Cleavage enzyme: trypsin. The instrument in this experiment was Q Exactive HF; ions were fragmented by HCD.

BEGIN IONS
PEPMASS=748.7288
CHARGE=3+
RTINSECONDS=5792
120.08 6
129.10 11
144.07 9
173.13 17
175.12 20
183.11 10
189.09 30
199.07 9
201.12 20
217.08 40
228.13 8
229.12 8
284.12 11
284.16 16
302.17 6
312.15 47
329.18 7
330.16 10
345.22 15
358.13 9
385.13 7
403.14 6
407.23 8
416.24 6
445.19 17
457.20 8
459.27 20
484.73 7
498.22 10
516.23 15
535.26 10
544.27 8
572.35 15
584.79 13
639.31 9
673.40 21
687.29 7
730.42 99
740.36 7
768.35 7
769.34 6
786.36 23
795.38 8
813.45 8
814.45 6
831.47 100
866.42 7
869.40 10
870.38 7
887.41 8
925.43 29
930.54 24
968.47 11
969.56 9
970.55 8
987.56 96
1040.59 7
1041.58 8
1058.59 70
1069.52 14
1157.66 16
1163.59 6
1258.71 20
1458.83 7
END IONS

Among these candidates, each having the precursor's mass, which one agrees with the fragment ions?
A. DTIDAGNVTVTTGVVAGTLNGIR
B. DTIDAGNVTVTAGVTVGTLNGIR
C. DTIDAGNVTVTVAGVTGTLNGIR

It's C: DTIDAGNVTVTVAGVTGTLNGIR.

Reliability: 0.99
Assigned peaks: 173.13 int. VT-CO; 175.12 y1; 183.11 int. VT-H2O; 189.09 a2; 199.07 b2-H2O; 201.12 int. VT; 217.08 b2; 228.13 int. LN; 229.12 int. ID; 302.17 a3; 312.15 b3-H2O; 329.18 int. TLN; 330.16 b3; 345.22 y3; 358.13 int. DAGN; 407.23 y8-H2O(2+); 416.24 y8(2+); 445.19 b4; 459.27 y4; 498.22 b5-H2O; 516.23 b5; 572.35 y5; 673.40 y6; 687.29 b7; 730.42 y7; 768.35 b8-H2O; 769.34 b8-NH3; 786.36 b8; 813.45 y8-H2O; 814.45 y8-NH3; 831.47 y8; 869.40 b9-H2O; 870.38 b9-NH3; 887.41 b9; 930.54 y9; 968.47 b10-H2O; 987.56 y10; 1040.59 y11-H2O; 1058.59 y11; 1069.52 b11-H2O; 1157.66 y12; 1258.71 y13; 1458.83 y15